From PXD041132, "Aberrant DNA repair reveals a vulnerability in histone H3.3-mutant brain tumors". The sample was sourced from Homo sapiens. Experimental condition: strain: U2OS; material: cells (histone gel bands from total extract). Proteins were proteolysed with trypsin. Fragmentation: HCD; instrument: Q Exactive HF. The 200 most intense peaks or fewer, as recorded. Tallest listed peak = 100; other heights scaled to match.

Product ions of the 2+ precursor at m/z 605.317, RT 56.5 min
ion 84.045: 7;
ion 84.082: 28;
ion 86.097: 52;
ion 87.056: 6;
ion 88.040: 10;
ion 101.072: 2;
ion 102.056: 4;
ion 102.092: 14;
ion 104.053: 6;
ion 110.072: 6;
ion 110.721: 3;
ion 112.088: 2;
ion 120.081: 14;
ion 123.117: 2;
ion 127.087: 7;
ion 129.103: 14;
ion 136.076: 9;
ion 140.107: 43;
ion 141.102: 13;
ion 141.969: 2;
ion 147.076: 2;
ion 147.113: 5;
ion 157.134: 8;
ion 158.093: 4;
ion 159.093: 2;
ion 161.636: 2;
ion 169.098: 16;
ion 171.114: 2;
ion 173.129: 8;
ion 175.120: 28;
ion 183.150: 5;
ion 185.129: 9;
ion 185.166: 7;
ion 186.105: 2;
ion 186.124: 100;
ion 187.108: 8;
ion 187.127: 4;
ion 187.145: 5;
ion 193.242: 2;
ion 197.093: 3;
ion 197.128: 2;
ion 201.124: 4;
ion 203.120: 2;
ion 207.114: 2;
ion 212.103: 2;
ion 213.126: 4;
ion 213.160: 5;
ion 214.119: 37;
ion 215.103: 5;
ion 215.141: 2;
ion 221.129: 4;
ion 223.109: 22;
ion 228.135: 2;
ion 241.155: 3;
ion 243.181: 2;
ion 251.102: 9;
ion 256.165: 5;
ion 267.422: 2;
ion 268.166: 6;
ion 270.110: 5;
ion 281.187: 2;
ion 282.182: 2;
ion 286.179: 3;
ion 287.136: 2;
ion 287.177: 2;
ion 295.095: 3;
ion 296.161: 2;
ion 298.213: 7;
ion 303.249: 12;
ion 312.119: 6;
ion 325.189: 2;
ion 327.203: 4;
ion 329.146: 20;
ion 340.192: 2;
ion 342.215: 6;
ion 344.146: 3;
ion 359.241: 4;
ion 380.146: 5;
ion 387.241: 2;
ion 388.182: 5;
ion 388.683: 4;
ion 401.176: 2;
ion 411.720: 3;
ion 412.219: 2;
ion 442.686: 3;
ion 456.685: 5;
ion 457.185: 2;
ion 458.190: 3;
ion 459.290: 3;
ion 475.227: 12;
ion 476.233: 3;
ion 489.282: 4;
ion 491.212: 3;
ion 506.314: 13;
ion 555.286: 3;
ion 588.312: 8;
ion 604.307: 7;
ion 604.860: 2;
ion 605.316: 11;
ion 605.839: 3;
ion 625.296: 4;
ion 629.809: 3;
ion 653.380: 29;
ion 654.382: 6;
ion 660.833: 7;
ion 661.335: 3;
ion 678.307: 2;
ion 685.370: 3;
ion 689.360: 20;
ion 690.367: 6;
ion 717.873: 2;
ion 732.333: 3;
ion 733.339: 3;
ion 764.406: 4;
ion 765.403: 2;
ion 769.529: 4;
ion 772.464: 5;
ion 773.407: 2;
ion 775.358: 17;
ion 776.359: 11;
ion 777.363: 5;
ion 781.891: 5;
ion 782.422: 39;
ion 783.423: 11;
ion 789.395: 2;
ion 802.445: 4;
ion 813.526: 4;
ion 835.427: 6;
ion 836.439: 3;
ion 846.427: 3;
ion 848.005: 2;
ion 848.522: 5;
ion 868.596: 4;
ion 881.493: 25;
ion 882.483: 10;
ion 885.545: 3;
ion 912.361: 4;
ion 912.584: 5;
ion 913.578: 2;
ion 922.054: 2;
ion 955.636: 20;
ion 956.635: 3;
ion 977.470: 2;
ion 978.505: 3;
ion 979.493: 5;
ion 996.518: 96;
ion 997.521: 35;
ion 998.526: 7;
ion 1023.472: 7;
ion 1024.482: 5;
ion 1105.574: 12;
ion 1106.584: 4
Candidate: NVDVEFFK[Propionyl]R (prob. 0.90)
Modified residues: propionylation on K8
Formula: C56H84N14O16
Monoisotopic mass: 1208.6190 Da
Backbone bonds with an ion: 7 of 8
Order taken from the database: N1-V2
Fragment ions: y1 +R = 175.120; y2 +K[Propionyl] = 359.241; y3 +F = 506.314; y4 +F = 653.380; y5 +E = 782.422; y6 +V = 881.493; y7 +D = 996.518; b2 +NV = 214.119; b3 +D = 329.146; y1-NH3 = 158.093; y2-NH3 = 342.215; y3-NH3 = 489.282; y5-H2O = 764.406; y7-H2O = 978.505; y7-NH3 = 979.493; b2-NH3 = 197.093; b3-NH3 = 312.119; a1 = 87.056; a2 = 186.124; p++ = 605.316; int. VD-CO = 187.108; int. VD = 215.103; int. DVE = 344.146; int. DVEF = 491.212; Imm-E-H2O = 84.045; Imm-D = 88.040; Imm-E = 102.056; Imm-R-NH3 = 112.088; Imm-F = 120.081; a2 isotope = 187.127; y4 isotope = 654.382; y5-H2O isotope = 765.403; y5 isotope = 783.423; y7 isotope = 997.521; y7 2nd isotope = 998.526